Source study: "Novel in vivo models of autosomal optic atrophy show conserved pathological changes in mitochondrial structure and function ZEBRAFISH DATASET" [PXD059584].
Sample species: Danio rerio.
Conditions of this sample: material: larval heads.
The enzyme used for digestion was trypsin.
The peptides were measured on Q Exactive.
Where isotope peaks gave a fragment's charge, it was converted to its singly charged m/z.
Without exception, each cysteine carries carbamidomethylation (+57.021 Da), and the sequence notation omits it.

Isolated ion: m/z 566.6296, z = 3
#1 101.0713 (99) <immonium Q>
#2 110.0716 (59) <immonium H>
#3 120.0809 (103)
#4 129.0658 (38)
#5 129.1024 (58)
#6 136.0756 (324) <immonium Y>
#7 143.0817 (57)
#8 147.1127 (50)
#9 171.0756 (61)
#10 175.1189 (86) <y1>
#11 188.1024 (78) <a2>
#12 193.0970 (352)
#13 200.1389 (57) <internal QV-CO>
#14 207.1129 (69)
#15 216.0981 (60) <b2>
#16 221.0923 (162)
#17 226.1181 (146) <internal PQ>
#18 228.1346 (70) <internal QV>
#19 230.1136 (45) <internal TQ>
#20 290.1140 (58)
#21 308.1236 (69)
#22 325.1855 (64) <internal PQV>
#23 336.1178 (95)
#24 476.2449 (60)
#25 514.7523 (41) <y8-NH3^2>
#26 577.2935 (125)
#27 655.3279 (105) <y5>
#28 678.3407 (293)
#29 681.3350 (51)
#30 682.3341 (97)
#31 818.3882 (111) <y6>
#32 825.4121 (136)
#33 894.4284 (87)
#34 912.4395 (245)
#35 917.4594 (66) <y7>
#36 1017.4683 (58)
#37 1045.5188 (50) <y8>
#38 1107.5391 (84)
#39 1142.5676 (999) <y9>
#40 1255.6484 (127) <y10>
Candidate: NTQVIPQVYHQQSR (almost certain)
Modified residues: none | Elemental formula: C73H116N24O23 | Mass error: +1.4 ppm | Intensity explained: 52% | Backbone bonds with an ion: 8 of 13 | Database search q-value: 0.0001 | Species: Danio rerio | Neutral mass: 1696.867 Da | Order not shown by the fragments: N1-T2, Q3-V4, H10-S13